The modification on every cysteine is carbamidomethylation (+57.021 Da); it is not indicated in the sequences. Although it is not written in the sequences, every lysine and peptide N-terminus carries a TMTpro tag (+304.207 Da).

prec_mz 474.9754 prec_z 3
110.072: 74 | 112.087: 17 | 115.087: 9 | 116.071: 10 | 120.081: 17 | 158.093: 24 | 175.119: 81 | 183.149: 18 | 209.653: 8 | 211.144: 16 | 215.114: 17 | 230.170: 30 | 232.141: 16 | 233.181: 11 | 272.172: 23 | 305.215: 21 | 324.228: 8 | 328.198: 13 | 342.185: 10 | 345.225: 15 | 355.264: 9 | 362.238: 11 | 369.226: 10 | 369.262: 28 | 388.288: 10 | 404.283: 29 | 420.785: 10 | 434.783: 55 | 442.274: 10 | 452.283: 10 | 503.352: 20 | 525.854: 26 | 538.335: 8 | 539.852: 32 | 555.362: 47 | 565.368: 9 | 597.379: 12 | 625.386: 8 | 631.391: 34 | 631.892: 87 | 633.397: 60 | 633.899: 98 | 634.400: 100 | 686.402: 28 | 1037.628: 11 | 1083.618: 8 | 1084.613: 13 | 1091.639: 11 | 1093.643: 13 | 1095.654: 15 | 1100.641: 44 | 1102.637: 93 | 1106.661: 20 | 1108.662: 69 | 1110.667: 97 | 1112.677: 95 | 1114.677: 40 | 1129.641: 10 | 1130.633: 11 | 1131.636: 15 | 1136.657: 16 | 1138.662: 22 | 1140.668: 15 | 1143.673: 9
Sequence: KMPIIGR
Certainty: confident
Matched intensity: 22%
Bond coverage: 5 of 6
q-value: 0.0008
Protein: Sphingosine-1-phosphate lyase 1 (SGPL1, O95470)
Position in protein: 80-86
Fragment assignments:
- y1, 175.119
- y2, 232.141
- y3, 345.225
- y5, 555.362
- y6, 686.402
- b1^2, 369.262
- b2^2, 434.783
- b4^2, 539.852
- y1-NH3, 158.093
- y2-NH3, 215.114
- y3-NH3, 328.198
- y5-NH3, 538.335
- Imm-R-NH3, 112.087
- whole tag, 305.215

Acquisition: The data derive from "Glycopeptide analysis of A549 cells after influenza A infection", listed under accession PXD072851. Experimental condition: organism: Homo sapiens; influenza A virus; strain: A549; material: cells; fraction: F14. The digesting enzyme was trypsin. Fragmentation: HCD.